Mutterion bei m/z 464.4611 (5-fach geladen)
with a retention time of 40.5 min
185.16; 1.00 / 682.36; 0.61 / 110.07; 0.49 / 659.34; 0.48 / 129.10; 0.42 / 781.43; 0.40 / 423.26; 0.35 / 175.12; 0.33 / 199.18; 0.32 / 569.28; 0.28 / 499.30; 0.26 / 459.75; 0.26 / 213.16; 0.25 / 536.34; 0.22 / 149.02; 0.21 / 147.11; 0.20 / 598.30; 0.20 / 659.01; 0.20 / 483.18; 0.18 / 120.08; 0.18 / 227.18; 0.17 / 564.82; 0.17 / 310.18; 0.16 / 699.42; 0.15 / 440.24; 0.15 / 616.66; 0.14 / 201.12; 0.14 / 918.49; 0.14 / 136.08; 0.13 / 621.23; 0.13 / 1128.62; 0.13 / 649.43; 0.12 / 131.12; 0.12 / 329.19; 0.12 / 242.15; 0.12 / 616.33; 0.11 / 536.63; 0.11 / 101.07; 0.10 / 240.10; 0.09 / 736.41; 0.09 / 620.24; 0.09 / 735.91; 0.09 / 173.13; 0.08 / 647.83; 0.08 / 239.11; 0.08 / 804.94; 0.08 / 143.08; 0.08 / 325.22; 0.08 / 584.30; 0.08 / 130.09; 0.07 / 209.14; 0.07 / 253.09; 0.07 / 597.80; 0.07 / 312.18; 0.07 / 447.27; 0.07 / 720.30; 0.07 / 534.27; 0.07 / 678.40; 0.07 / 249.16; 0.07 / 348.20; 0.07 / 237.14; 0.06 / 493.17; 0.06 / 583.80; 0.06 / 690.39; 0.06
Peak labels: 175.12 is y(1) +R, 312.18 is y(2) +H, 440.24 is y(3) +Q, 569.28 is y(4) +E, 682.36 is y(5) +I, 781.43 is y(6) +V, 918.49 is y(7) +H, 459.75 is y(7)++, 1128.62 is y(9) +PL, 564.82 is y(9)++, 678.40 is y(11)++ +VK, 735.91 is y(12)++ +D, 536.63 is y(13)+++ +H, 213.16 is b(2) +IV, 185.16 is a(2), 209.14 is int(HV-CO), 237.14 is int(HV), 242.15 is int(IQ), 253.09 is int(HD), 348.20 is int(PLH), 447.27 is int(PLHV), 101.07 is Q immonium, 110.07 is H immonium, 736.41 is y(12)++ isotope
Rank 1: IVIQQEHDVKPLHVIEQHR
Posterior probability: 99%
Modifications: none | Monoisotopic mass: 2317.2655 Da | Precursor error: +1.6 ppm | Share of listed intensity explained: 46% | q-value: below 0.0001 | Taxon: Drosophila melanogaster | Stretches of unproven order: I1-V2, I3-E6, V9-K10, P11-L12

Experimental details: The specimen is from Drosophila melanogaster. Protease used: trypsin. Measured on Q Exactive (HCD).